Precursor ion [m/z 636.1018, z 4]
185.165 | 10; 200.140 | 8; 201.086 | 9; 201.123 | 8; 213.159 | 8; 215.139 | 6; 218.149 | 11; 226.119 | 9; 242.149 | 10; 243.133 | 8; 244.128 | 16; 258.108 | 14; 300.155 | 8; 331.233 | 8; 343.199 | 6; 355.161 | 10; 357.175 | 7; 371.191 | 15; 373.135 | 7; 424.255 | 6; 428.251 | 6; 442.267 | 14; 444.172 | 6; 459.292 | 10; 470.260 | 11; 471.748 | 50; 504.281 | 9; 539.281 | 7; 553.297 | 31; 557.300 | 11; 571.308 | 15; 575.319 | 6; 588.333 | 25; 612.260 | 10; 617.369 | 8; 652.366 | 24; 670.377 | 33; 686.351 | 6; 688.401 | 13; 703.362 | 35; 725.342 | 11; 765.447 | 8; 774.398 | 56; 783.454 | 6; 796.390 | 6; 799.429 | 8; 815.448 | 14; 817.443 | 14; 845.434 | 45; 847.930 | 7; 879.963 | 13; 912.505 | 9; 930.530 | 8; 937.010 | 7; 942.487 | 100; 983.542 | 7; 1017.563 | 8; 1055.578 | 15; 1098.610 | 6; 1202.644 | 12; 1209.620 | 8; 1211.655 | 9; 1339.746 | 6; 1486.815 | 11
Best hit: LGAEVTVLEALDKFLPAADEQIAK
Reliability: confident
Calculated mass: 2540.3738 Da; Precursor mass error: +1.7 ppm; Explained intensity: 84%; Cleavages seen: 19 of 23; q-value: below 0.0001; Protein's organism: Pseudomonas aeruginosa; Order not shown by the fragments: L1-A3, L11-D12, A23-K24
Peak identities:
942.487,y9+
774.398,y7+
471.748,y9++
845.434,y8+
703.362,y6+
670.377,b7+
553.297,b6-H2O+
588.333,y5+
652.366,b7-H2O+
244.128,internal DK
1055.578,y10+
571.308,b6+
371.191,b4+
258.108,internal EQ
815.448,y15++
442.267,y4-NH3+
879.963,y16++
1202.644,y11+
218.149,y2+
1486.815,b14+
470.260,b5+
612.260,internal PAADEQ
185.165,internal VL-CO
459.292,y4+
355.161,internal PAAD
242.149,b3+
201.086,internal AE
504.281,internal LDKF
912.505,b9+
1211.655,b12+
200.140,y2-H2O+
201.123,y2-NH3+
243.133,internal LE
331.233,y3+
765.447,b8-H2O+
300.155,internal AEV
213.159,internal VL
357.175,internal GAEV
373.135,internal DEQ
983.542,b10+
783.454,b8+
343.199,a4+
428.251,internal ALDK
215.139,internal LE-CO
1339.746,b13+
444.172,internal ADEQ

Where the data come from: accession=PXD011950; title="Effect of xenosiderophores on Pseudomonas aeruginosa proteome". The sample is from Pseudomonas aeruginosa PAO1. The study asks how Pseudomonas aeruginosa changes its proteome when it senses siderophores made by other microbes (xenosiderophores). PAO1 was grown under iron starvation with or without different xenosiderophores, and cell lysates were analysed by shotgun proteomics in biological triplicates. The sample: strain: PAO1; material: cell lysate; medium: iron-starvation medium. The protein sample was treated with trypsin for digestion. Spectra from Q Exactive.